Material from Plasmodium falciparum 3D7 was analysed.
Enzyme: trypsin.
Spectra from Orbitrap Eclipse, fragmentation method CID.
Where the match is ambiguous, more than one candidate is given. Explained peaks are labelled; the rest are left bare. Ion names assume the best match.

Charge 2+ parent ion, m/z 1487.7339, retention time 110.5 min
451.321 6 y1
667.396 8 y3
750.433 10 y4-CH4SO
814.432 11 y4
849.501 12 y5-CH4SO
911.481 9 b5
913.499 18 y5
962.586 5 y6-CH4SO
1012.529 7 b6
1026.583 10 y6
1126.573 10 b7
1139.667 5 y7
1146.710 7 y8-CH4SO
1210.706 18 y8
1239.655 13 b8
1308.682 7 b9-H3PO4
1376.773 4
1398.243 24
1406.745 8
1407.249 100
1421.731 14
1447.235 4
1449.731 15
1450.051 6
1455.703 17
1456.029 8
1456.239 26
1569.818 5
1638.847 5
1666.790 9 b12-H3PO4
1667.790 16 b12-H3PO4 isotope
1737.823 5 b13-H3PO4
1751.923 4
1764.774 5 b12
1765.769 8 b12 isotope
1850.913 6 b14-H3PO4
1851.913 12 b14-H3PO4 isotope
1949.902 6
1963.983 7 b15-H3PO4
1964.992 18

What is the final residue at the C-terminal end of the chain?
Lysine (K).

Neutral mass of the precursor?
2973.453 Da. Working: subtract the proton mass 1.00728 from the m/z, then multiply by 2.

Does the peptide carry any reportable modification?
Modified: yes (a TMTpro tag on the N-terminus, phosphorylation on S9, oxidation on M17 and a TMTpro tag on K20).

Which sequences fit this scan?
1. [TMTpro]-ISYNETNLS[Phospho]ENDALIVM[Oxidation]SEK[TMTpro] - secure, 99%